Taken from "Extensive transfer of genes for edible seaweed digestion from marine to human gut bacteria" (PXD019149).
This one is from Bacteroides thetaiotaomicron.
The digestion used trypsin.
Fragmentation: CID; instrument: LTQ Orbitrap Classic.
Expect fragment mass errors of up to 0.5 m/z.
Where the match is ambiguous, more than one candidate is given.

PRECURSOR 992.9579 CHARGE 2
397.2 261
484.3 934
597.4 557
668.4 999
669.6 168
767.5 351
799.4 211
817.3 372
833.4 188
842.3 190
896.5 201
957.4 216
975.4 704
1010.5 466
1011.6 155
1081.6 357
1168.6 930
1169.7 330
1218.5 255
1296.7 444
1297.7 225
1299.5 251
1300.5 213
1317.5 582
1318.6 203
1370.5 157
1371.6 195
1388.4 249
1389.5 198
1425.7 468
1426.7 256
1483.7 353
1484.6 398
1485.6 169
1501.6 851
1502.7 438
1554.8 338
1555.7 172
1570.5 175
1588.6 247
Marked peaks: 668.4: y6, 484.3: y4, 1168.6: y11, 1501.6: b15, 975.4: b10, 1317.5: b13, 597.4: y5, 1425.7: y13, 1010.5: y9, 1296.7: y12, 1502.7: b15 13C, 1484.6: b15-NH3, 817.3: b8, 1081.6: y10, 1483.7: b15-H2O, 767.5: y7, 1554.8: y14, 1169.7: y11 13C, 397.2: y3, 1426.7: y13 13C, 1218.5: b12, 1299.5: b13-H2O, 1588.6: b16, 1297.7: y12 13C, 957.4: b10-H2O, 799.4: b8-H2O, 1318.6: b13 13C, 896.5: y8, 1371.6: b14-NH3, 842.3: y15²⁺, 1555.7: y14 13C, 1485.6: b15-NH3 13C, 669.6: y6 13C, 1370.5: b14-H2O, 1011.6: y9 13C
Proposed peptide: SGSAQEEQSANEVALSYSK
Est. probability: 99%
Competing matches: none
PTMs: none
Calculated monoisotopic mass: 1983.9021 Da
Matched intensity: 93%
Cleavages seen: 13 of 18
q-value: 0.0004
Order not shown by the fragments: S1-A4, Y17-K19